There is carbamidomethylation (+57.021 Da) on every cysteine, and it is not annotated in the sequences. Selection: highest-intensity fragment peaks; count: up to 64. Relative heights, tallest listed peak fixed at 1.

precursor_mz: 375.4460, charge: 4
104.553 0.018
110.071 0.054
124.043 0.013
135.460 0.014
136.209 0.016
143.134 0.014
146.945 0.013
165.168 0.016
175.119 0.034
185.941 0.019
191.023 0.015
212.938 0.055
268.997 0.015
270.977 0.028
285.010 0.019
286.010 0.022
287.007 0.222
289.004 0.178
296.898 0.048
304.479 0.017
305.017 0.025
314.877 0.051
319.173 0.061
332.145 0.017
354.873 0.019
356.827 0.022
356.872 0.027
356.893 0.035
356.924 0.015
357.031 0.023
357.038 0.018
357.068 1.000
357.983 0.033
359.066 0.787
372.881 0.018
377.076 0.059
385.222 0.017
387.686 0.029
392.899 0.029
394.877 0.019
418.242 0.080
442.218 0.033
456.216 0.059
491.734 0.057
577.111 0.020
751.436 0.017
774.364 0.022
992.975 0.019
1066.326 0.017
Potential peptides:
1. RVEHHDHAVVSGR, good, 90%
Modifications: none
Formula: C62H99N25O19
Monoisotopic mass: 1497.7549 Da
Precursor error: -0.0 ppm
Explained intensity: 13%
Stretches of unproven order: R1-E3, H4-D6, S11-G12
Matched peaks: {"110.071": "immonium H", "175.119": "y1", "304.479": "b7^3+", "319.173": "y3", "385.222": "b3", "387.686": "b6^2+", "418.242": "y4", "442.218": "b12^3+", "456.216": "b7^2+", "491.734": "b8^2+", "774.364": "b6"}

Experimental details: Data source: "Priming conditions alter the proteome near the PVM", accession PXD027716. Species sampled: Mus musculus. Sample details: strain: T. gondii ME49 expressing GFP and luciferase; material: bone marrow-derived dendritic cells; treatment: Toxoplasma gondii infection; time: 2 h post-infection. Cleaved with trypsin. The instrument in this experiment was Q Exactive HF; ions were fragmented by HCD.